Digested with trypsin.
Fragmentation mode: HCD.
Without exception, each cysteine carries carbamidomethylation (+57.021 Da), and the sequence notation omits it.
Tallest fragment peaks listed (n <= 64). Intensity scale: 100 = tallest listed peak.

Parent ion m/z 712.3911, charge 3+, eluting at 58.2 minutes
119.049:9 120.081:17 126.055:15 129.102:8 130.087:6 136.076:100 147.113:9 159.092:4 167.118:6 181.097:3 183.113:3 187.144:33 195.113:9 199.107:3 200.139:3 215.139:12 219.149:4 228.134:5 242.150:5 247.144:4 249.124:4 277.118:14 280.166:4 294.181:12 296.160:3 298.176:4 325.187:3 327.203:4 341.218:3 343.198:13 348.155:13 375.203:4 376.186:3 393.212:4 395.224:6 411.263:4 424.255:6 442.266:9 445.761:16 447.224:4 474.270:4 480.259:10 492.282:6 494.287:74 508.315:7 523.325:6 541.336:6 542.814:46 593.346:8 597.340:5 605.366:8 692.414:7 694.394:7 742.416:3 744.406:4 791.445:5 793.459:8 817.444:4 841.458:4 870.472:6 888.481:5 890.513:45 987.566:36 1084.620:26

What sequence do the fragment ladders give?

The precursor at m/z 712.3911, charge 3+, has a neutral mass of 2134.151 Da.

From the C-terminus, the y series, with water plus one proton (19.018) as its origin:
y1 147.113: +128.095 = K
y2 294.181: +147.068 = F
y3 480.259: +186.078 = W
y4 593.346: +113.087 = L/I
y5 692.414: +99.068 = V
y6 793.459: +101.045 = T
y7 890.513: +97.054 = P
y8 987.566: +97.053 = P
y9 1084.620: +97.054 = P
Going from the last y ion to the whole peptide (MH+): 1050.54 = a gap of unknown composition

Series: b; read from: N-terminus; start: a proton (1.007):
b2 215.139: +214.132 = perhaps L/I + T (order unknown)
b3 343.198: +128.059 = Q
b4 442.266: +99.068 = V
b5 541.336: +99.070 = V
b7 817.444: +276.108 = perhaps E + F (order unknown)
b8 888.481: +71.037 = A

Joining the ladders at b 888.481 and y 1084.620: 163.07 = Y

Putting the steps together: <gap 214.132>QVV<gap 276.108>AYPPPTVLWFK. This is not a full sequence. Any L could be I.

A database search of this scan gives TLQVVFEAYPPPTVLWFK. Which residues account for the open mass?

214.132 Da is TL, whose residues add up to 214.132.
276.108 Da is FE, whose residues add up to 276.111.
Calculated mass 2134.150 Da; observed 2134.151 Da.

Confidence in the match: firm, 99%
Assigned peaks: imm. F 120.08, y1-H2O 129.10, y1-NH3 130.09, imm. Y 136.08, y1 147.11, imm. W 159.09, int. PP-CO 167.12, int. PT-H2O 181.10, a2 187.14, int. PP 195.11, int. PT 199.11, int. QV-CO 200.14, b2 215.14, int. VF-CO 219.15, int. QV 228.13, int. LQ 242.15, int. VF 247.14, int. FE-CO 249.12, int. FE 277.12, int. PTV-H2O 280.17, y2 294.18, int. PPT 296.16, int. PTV 298.18, b3-H2O 325.19, int. QVV 327.20, int. LQV 341.22, b3 343.20, int. FEA 348.16, int. VFE 376.19, int. PPPT 393.21, int. PTVL 411.26, b4-H2O 424.26, b4 442.27, y7²⁺ 445.76, int. VFEA 447.22, int. QVVF 474.27, y3 480.26, int. PPPTV 492.28, y8²⁺ 494.29, int. PPTVL 508.32, b5-H2O 523.33, b5 541.34, y9²⁺ 542.81, y4 593.35, int. PTVLW 597.34, int. PPPTVL 605.37, y5 692.41, int. PPTVLW 694.39, int. PTVLWF 744.41, y6 793.46, b7 817.44, b8-H2O 870.47, b8 888.48, y7 890.51, y8 987.57, y9 1084.62